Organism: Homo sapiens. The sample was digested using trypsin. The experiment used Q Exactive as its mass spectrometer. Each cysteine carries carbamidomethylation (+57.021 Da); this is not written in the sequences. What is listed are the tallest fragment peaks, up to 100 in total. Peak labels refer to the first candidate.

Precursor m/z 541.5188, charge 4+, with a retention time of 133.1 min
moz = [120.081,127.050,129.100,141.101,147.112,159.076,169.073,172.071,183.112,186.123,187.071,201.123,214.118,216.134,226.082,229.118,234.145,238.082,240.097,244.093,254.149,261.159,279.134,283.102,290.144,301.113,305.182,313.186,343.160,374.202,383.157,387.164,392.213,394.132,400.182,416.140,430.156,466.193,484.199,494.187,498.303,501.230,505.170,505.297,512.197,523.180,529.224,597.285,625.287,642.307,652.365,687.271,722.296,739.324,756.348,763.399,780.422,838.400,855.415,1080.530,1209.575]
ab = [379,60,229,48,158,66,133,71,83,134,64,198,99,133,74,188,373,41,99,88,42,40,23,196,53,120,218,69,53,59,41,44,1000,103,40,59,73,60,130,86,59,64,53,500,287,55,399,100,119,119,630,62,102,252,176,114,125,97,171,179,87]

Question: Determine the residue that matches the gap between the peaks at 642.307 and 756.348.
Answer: Subtraction gives 114.041, which matches the residue mass of asparagine (N) (114.043).

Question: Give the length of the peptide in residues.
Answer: A total of 20 residues.

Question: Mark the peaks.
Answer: y4 (392.21) | y6 (652.37) | y5 (505.30) | b5 (529.22) | imm. F (120.08) | y2 (234.15) | b5-NH3 (512.20) | b7-NH3 (739.32) | y1-H2O (129.10) | y3 (305.18) | internal-IS (201.12) | internal-EGN-H2O (283.10) | internal-VE (229.12) | y10 (1080.53) | b7 (756.35) | b8 (855.42) | y1 (147.11) | internal-NV-CO (186.12) | y2-H2O (216.13) | y7 (780.42) | internal-EGN (301.11) | b6-NH3 (625.29) | b6 (642.31) | y7-NH3 (763.40) | internal-NV (214.12) | b8-NH3 (838.40) | internal-NE (244.09) | y11 (1209.58) | internal-IS-H2O (183.11) | internal-NE-H2O (226.08) | internal-EGNE (430.16) | internal-GN (172.07) | internal-NVV (313.19) | internal-SA (159.08) | a5 (501.23) | internal-GE (187.07) | internal-GEDN (416.14) | y4-H2O (374.20) | internal-DNI (343.16) | internal-VEGN (400.18) | internal-FI (261.16)

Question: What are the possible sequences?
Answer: LGEDNINVVEGNEQFISASK
Estimated confidence: secure, 99%

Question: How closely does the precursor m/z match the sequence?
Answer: The m/z calculates to 541.5196, so the error is -1.4 ppm.